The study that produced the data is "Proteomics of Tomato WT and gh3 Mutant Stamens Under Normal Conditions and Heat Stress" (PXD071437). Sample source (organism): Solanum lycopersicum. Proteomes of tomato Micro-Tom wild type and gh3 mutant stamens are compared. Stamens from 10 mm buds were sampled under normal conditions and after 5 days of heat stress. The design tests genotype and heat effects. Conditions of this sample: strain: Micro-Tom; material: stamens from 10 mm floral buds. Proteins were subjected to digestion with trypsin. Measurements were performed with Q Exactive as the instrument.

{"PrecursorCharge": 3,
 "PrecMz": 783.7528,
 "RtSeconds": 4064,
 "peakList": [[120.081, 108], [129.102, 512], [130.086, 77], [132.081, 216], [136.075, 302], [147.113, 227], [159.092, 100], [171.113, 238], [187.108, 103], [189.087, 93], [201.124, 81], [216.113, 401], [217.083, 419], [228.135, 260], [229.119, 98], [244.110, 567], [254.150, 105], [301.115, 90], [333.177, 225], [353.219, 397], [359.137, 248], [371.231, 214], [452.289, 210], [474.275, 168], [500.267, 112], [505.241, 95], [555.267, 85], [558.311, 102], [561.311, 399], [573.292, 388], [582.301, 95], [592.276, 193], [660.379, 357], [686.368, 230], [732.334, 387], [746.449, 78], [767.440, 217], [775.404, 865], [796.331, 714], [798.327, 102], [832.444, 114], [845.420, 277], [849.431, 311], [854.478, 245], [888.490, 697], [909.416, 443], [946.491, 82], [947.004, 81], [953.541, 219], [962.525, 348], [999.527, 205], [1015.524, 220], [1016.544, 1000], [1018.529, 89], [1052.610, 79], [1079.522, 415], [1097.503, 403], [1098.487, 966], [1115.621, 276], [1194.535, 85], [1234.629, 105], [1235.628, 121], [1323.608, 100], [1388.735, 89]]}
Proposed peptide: SELKDLYINSAVQIDVSGNRK - 0.99
Modifications: none | Chemical formula: C101H169N29O35 | Calculated mass: 2348.2336 Da | Matched intensity: 55% | Cleavages seen: 15 of 20 | Protein: 40S ribosomal protein S7 (LOC101255184, A0A3Q7FW72) | Protein positions: 39-59 | Order not shown by the fragments: S1-E2, L3-K4, N9-S10, G18-R20
Ion assignments:
1016.544: y(9)
775.404: y(7)
888.490: y(8)
129.102: y(1)-H2O
217.083: b(2)
561.311: y(5)
353.219: internal ELK-H2O
573.292: b(5)
660.379: y(6)
962.525: b(8)
849.431: b(7)
136.075: imm(Y)
1115.621: y(10)
228.135: internal IN
171.113: internal AV
686.368: b(6)
147.113: y(1)
1015.524: b(19)-NH3^2
371.231: internal ELK
999.527: y(9)-NH3
474.275: y(4)
1235.628: b(11) 13C
832.444: y(15)^2
500.267: y(9)-NH3^2
1234.629: b(11)
187.108: internal VS
558.311: y(10)^2
229.119: internal DL
582.301: b(10)^2
189.087: a(2)
555.267: b(5)-H2O
946.491: y(17)^2
201.124: internal DL-CO
130.086: y(1)-NH3